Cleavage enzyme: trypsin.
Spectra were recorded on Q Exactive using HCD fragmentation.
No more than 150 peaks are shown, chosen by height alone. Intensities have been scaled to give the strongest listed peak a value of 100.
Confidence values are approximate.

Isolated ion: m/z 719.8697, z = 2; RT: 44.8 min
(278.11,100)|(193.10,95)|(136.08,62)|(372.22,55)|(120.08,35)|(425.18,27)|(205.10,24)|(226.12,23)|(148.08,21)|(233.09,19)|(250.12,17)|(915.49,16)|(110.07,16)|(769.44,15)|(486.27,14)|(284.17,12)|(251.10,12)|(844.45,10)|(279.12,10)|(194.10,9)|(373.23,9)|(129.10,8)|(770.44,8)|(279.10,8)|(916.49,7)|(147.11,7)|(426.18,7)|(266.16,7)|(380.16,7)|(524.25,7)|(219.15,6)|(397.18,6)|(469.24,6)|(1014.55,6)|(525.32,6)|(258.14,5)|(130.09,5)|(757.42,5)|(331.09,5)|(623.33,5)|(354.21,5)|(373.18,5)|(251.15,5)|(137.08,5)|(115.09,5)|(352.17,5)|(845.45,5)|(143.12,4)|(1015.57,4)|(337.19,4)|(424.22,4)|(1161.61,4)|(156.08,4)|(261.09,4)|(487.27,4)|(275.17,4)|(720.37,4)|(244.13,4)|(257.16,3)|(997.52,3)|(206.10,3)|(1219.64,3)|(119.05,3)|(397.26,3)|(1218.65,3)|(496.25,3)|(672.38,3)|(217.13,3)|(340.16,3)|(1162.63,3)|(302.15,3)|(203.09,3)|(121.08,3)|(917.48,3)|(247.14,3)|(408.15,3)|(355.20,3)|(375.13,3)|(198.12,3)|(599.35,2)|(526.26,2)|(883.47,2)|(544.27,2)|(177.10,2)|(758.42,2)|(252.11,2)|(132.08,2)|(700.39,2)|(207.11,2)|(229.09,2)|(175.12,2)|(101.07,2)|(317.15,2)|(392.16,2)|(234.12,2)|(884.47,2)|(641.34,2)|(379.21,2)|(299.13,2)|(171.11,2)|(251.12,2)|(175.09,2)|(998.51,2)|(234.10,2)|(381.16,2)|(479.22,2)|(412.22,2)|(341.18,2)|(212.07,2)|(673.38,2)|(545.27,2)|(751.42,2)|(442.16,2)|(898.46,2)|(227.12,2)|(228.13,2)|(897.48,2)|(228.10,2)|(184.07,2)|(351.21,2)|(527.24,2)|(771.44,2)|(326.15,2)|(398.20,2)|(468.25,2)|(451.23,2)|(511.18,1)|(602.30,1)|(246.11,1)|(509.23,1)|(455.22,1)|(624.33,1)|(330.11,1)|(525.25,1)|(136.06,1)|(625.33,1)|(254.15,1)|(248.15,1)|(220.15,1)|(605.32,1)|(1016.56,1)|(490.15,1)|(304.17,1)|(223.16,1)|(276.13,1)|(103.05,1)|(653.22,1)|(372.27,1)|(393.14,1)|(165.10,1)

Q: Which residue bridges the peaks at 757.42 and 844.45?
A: Here the gap is 87.03, a match for serine (S) with its residue mass of 87.03.

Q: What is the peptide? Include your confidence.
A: [+57.0215]-YGFVASGTLNPQK
Assignment confidence: highly likely
Other possibilities: none

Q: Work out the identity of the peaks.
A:
101.07  imm(Q)
120.08  imm(F)
121.08  imm(F) M+1
129.10  y1-H2O
130.09  y1-NH3
136.08  imm(Y)
137.08  imm(Y) M+1
143.12  int. VA-CO
147.11  y1
171.11  int. VA
177.10  int. GF-CO
193.10  a1
194.10  a1 M+1
198.12  int. PQ-CO
205.10  int. GF
206.10  int. GF M+1
219.15  int. FV-CO
220.15  int. FV-CO M+1
226.12  int. PQ
227.12  int. PQ M+1
228.10  int. SGT-H2O
228.13  int. LN
246.11  int. SGT
247.14  int. FV
250.12  a2
251.12  a2 M+1
257.16  y2-H2O
258.14  y2-NH3
275.17  y2
278.11  b2
279.12  b2 M+1
304.17  int. GFV
317.15  int. ASGT
340.16  int. NPQ
354.21  y3-H2O
355.20  y3-NH3
372.22  y3
373.23  y3 M+1
379.21  y7^2+
397.18  a3
425.18  b3
426.18  b3 M+1
469.24  y4-NH3
486.27  y4
487.27  y4 M+1
496.25  a4
524.25  b4
525.25  b4 M+1
599.35  y5
700.39  y6
757.42  y7
758.42  y7 M+1
844.45  y8
845.45  y8 M+1
897.48  y9-H2O
898.46  y9-NH3
915.49  y9
916.49  y9 M+1
997.52  y10-NH3
1014.55  y10
1161.61  y11
1218.65  y12

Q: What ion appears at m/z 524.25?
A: The ion b4 accounts for m/z 524.25: the first 4 residues (YGFV), charge 1+.

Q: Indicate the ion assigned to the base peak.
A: For m/z 278.11, the assignment is b2: the first 2 residues (YG), charge 1+.